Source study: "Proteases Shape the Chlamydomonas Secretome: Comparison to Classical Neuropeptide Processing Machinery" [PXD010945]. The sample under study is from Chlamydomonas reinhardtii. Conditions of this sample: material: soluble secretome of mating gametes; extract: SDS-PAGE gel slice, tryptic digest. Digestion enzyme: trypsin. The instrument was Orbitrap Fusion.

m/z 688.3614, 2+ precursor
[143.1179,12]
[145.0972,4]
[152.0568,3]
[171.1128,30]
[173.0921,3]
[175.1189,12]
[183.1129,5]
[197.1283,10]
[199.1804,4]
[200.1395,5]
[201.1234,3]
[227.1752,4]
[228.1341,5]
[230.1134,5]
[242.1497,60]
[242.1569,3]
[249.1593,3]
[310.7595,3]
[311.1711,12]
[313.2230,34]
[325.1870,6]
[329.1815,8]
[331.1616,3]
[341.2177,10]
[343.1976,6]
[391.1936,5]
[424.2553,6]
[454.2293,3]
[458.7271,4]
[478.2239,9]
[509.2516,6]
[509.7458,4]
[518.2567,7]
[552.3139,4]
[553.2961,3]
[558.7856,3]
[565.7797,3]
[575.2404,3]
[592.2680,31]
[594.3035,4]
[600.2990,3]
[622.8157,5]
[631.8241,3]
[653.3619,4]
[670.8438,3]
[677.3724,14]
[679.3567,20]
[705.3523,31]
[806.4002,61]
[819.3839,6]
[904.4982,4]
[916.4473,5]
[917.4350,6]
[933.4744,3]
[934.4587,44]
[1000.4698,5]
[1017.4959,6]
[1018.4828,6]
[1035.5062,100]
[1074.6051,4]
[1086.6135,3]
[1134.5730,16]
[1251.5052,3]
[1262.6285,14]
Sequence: IGAVTQTINSTDR 0.99
PTMs: none | Precursor error: -1.5 ppm | Bonds covered: 11 of 12 | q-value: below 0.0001 | Protein's organism: Chlamydomonas reinhardtii | Observed mass: 1374.708 Da
Fragment assignments: 143.1179 is a2, 171.1128 is b2, 175.1189 is y1, 183.1129 is internal-VT-H2O, 200.1395 is internal-IN-CO, 201.1234 is internal-VT, 228.1341 is internal-IN, 230.1134 is internal-TQ, 242.1497 is b3, 311.1711 is internal-VTQ-H2O, 313.2230 is a4, 325.1870 is internal-QTI-H2O, 329.1815 is internal-VTQ, 331.1616 is internal-TQT, 341.2177 is b4, 343.1976 is internal-QTI, 391.1936 is y3, 424.2553 is b5-H2O, 458.7271 is y8-H2O++, 478.2239 is y4, 509.2516 is y9-H2O++, 509.7458 is y9-NH3++, 518.2567 is y9++, 552.3139 is b6-H2O, 553.2961 is b6-NH3, 558.7856 is y10-H2O++, 575.2404 is y5-NH3, 592.2680 is y5, 594.3035 is y11-H2O++, 622.8157 is y12-H2O++, 631.8241 is y12++, 653.3619 is b7-H2O, 679.3567 is parent-H2O++, 705.3523 is y6, 806.4002 is y7, 916.4473 is y8-H2O, 917.4350 is y8-NH3, 934.4587 is y8, 1017.4959 is y9-H2O, 1018.4828 is y9-NH3, 1035.5062 is y9, 1134.5730 is y10, 1262.6285 is y12